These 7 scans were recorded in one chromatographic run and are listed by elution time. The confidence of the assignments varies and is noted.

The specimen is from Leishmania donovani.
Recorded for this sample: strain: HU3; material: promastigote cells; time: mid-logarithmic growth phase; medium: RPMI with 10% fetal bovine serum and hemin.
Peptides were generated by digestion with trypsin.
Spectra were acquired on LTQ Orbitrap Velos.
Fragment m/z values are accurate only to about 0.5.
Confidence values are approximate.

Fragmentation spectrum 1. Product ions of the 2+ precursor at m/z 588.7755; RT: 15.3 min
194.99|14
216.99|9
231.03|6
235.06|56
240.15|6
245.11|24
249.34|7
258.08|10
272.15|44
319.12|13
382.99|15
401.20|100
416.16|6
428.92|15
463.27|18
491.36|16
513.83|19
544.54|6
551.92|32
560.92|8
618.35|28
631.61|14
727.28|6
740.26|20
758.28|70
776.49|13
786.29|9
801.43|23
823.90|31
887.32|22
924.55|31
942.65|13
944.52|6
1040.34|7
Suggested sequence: HPTNPNDEPR
Conf.: 50%
Runners-up: something else (50%)
What each peak is:
- y3, 401.20
- b7-H2O, 758.28
- b2, 235.06
- y2, 272.15
- b8-H2O, 887.32
- b3-NH3, 319.12
- b2-H2O, 216.99
- y6, 727.28

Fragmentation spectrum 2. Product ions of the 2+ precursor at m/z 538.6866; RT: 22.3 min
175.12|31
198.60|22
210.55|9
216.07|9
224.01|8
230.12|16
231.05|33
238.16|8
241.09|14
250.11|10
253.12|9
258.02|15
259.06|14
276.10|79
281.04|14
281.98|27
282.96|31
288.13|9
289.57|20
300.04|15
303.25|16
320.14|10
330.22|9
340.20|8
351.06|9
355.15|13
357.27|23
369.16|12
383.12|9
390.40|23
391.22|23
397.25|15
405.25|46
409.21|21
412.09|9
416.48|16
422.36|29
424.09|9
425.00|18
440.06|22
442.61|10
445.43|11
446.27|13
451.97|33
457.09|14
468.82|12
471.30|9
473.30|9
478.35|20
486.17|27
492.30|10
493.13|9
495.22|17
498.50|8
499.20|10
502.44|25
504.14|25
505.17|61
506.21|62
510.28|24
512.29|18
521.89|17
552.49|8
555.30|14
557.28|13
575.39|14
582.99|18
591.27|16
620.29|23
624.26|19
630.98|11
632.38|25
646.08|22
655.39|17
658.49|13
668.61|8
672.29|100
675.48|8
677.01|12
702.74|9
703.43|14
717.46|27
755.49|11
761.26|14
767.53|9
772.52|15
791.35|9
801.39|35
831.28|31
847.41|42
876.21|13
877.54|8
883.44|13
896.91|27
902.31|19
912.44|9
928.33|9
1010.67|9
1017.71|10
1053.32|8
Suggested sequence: none found

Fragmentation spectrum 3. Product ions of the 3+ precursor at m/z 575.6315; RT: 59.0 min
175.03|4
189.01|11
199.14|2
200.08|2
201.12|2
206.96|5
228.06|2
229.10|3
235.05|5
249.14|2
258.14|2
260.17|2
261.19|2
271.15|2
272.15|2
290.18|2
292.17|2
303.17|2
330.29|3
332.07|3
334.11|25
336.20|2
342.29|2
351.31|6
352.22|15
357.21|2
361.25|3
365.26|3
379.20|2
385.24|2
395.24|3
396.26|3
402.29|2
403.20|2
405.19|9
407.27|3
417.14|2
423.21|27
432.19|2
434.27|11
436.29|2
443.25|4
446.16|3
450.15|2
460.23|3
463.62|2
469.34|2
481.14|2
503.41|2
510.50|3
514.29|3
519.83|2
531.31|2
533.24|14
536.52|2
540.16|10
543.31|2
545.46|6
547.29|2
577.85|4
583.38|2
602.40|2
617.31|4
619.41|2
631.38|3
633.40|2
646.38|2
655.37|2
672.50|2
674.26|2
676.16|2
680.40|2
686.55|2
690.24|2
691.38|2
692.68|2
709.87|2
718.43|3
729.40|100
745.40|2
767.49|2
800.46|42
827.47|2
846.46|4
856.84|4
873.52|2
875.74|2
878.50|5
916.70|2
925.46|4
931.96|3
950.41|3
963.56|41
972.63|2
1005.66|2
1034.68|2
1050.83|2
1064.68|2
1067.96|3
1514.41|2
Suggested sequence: none found

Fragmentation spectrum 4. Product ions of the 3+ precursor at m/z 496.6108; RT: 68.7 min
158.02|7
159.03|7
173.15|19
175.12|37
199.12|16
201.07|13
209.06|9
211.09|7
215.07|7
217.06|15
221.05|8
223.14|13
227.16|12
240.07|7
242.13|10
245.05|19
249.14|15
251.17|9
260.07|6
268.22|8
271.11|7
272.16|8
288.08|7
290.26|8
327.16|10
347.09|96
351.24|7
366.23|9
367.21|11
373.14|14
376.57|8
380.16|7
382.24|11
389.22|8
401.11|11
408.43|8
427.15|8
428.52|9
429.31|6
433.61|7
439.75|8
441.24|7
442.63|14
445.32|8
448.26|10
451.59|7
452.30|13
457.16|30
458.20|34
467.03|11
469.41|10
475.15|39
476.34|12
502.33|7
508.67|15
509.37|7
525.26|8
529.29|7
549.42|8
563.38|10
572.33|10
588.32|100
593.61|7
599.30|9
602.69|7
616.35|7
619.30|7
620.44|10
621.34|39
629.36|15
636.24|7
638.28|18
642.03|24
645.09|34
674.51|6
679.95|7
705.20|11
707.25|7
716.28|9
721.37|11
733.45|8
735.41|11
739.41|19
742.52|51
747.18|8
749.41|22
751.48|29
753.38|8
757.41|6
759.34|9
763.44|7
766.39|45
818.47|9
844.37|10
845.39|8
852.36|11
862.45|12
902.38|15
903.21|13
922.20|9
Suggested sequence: unknown

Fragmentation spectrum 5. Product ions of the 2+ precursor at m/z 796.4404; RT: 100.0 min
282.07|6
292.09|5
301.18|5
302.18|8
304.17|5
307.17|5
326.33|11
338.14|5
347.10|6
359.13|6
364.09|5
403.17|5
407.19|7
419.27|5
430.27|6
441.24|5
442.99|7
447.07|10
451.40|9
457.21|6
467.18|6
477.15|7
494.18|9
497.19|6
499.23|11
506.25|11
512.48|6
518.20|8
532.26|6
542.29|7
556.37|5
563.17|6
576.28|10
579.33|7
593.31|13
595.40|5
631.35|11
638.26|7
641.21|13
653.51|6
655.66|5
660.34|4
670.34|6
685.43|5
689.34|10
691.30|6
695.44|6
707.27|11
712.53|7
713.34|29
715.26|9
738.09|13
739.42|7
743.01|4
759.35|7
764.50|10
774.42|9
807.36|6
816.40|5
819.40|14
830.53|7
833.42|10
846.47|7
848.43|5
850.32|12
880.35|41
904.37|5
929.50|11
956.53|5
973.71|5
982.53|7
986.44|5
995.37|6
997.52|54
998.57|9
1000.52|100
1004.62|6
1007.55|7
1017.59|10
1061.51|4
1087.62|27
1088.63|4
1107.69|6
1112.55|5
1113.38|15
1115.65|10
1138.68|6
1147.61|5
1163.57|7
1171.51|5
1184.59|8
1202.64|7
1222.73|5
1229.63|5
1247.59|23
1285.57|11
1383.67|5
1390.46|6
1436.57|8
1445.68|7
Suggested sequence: SVIASHPNPLVGIC[Carbamidomethyl]K
Conf.: 50%
Runners-up: something else (50%)
What each peak is:
- y9, 997.52
- a11, 1087.62
- y9++, 499.23
- b13, 1285.57
- y5, 576.28
- y6, 689.34
- b11, 1115.65
- b14, 1445.68
- y4, 477.15
- b3-H2O, 282.07
- a5, 430.27
- b6, 595.40
- y2, 307.17
- y3-NH3, 403.17

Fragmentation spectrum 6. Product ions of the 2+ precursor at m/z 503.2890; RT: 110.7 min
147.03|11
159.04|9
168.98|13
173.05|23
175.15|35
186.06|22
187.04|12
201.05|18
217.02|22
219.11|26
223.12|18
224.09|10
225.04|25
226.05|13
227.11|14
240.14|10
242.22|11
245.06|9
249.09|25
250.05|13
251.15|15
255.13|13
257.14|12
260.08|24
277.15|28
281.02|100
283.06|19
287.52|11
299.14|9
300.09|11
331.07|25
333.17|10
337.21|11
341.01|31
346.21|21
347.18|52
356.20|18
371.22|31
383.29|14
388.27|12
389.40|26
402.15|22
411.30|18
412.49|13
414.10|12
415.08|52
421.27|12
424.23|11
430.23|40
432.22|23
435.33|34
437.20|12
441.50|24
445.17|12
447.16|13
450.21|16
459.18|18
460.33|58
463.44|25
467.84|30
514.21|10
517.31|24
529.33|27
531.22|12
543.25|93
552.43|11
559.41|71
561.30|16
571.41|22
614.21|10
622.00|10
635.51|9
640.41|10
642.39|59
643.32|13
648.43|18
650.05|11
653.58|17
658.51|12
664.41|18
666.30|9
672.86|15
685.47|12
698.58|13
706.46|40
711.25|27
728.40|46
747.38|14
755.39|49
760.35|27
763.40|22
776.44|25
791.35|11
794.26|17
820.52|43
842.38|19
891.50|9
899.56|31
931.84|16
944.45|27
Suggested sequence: ANGGFVISIK
Conf.: 90%
What each peak is:
- y5, 559.41
- y4, 460.33
- y3, 347.18
- b8-H2O, 728.40
- y8, 820.52
- y6, 706.46
- b3-H2O, 225.04
- b2, 186.06
- y7, 763.40
- b4-NH3, 283.06
- b5, 447.16
- b2-NH3, 168.98
- b4, 300.09
- y2-H2O, 242.22
- y1, 147.03

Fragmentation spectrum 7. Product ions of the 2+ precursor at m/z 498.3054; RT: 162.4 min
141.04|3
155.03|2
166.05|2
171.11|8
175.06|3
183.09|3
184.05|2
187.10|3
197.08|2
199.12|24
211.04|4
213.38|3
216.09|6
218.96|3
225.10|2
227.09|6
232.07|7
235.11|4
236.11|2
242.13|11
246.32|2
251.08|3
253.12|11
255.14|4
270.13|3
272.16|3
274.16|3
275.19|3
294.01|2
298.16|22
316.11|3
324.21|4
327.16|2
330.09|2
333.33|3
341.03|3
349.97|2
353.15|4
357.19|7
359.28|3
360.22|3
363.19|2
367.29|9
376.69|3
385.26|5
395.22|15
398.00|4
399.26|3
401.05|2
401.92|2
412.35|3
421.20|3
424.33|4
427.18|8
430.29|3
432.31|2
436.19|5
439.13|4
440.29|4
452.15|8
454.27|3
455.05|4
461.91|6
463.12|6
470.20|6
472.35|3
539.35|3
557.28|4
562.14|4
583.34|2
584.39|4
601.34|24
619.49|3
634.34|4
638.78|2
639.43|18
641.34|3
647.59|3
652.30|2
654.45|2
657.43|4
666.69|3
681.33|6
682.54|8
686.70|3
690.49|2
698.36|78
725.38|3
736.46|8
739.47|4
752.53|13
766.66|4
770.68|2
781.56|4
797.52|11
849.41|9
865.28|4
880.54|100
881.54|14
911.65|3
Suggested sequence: no peptide assigned